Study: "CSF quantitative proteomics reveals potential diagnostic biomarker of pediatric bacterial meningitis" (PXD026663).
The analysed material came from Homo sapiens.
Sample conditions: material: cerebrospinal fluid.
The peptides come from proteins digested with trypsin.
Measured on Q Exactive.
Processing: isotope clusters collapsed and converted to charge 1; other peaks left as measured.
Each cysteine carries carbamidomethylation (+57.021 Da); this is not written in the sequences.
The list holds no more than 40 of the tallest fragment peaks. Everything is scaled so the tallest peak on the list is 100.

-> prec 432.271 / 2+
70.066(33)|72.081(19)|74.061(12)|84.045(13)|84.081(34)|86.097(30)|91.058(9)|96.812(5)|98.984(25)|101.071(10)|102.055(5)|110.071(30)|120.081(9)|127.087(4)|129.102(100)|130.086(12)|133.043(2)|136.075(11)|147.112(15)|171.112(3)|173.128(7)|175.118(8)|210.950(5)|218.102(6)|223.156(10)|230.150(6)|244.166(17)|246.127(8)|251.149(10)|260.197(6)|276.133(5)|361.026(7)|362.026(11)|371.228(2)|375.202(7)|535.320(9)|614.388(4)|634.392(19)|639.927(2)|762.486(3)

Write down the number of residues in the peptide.
The peptide is 7 residues long.

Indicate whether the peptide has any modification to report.
Negative.

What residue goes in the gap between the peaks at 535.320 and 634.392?
A difference of 99.072 is observed; it matches valine (V), residue mass 99.068.

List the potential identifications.
TKVFQLK
Assignment confidence: high, 90%

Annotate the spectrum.
  147.112 y1
  260.197 y2
  535.320 y4
  634.392 y5
  762.486 y6
  230.150 b2
  129.102 y1-H2O
  130.086 y1-NH3
  371.228 y3-NH3
  74.061 a1
  375.202 VFQ internal
  72.081 imm. V
  84.045 imm. Q-NH3
  84.081 imm. K-NH3
  86.097 imm. L/I
  101.071 imm. Q
  120.081 imm. F

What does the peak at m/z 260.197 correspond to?
The signal at m/z 260.197 is annotated y2: the last 2 residues (LK), charge 1+.

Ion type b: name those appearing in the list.
b2.

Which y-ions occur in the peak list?
y1, y2, y4, y5 and y6.